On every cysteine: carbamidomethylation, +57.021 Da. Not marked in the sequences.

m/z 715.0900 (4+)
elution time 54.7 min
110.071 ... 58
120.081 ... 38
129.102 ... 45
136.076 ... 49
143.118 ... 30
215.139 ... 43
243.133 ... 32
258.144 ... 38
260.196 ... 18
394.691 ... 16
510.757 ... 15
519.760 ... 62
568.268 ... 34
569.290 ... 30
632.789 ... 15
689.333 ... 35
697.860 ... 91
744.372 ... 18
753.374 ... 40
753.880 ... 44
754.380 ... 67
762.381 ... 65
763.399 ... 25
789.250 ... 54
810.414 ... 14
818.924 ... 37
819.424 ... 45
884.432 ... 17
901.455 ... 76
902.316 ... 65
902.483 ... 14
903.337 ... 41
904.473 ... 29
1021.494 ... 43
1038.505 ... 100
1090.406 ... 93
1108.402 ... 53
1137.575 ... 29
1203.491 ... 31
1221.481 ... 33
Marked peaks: 260.20 y2 +IK, 754.38 y6, 901.46 y7 +F, 1038.51 y8 +H, 519.76 y8(2+), 1137.58 y9 +V, 569.29 y9(2+), 697.86 y12(2+) +SGL, 762.38 y13(2+) +E, 818.92 y14(2+) +L, 1108.40 b9, 1221.48 b10 +L, 129.10 y1-18, 884.43 y7-17, 1021.49 y8-17, 510.76 y8-18(2+), 753.37 y13-18(2+), 810.41 y14-17(2+), 789.25 b6-18, 1090.41 b9-18, 1203.49 b10-18, 215.14 int LE-28, 243.13 int LE, 258.14 int SGL, 110.07 immonium H, 120.08 immonium F, 136.08 immonium Y, 753.88 y13-18(2+) 13C, 819.42 y14(2+) 13C
Suggested sequence: EYM(+15.99)DHDLMGLLESGLVHFNENHIK (strong, 90%)
Molecular formula: C125H189N33O40S2
Precursor mass error: +3.4 ppm
Matched intensity: 81%
Source protein: Cyclin-dependent kinase 13 (CDK13, Q14004)
Neutral mass: 2856.331 Da
Order taken from the database: E1-G9, S13-L15, N19-H22, I23-K24

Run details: Sampled organism(s): Homo sapiens. Note that fragmentation was by HCD.